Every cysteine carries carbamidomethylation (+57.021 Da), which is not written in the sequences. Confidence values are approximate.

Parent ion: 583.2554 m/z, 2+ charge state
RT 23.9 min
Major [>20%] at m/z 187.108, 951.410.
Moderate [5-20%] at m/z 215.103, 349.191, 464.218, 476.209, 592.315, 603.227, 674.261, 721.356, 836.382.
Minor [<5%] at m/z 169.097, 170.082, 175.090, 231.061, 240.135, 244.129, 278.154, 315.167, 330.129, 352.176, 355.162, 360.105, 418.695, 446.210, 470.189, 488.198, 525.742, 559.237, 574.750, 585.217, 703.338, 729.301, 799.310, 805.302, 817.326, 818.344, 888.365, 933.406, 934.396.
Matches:
* DVDDEKDAMK 99%
Modifications: none
Calculated monoisotopic mass: 1164.4969 Da
Error: -0.5 ppm
Bonds covered: 8 of 9
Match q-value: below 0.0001
Protein: Small ribosomal subunit protein bS1 (rpsA, Q9HZ71)
Protein positions: 523-532
Species: Pseudomonas aeruginosa
Peak labels: a2 (187.108); b2 (215.103); DD internal (231.061); KD internal (244.129); y2 (278.154); KDA internal (315.167); b3 (330.129); y3 (349.191); y6-H2O++ (352.176); DDE internal (360.105); y7++ (418.695); y4-H2O (446.210); y4 (464.218); y8++ (476.209); DDEK internal (488.198); y9++ (525.742); y5 (592.315); y6 (721.356); b7-H2O (799.310); b7 (817.326); y7 (836.382); b8 (888.365); y8-H2O (933.406); y8 (951.410)

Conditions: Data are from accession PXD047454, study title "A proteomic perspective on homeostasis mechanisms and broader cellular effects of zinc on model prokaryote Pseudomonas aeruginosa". The material is from Pseudomonas aeruginosa PAO1. Experimental condition: material: cells; medium: M9 minimal medium; time: 16 h (mid-log phase). The digestion used trypsin. Spectrometer: Q Exactive.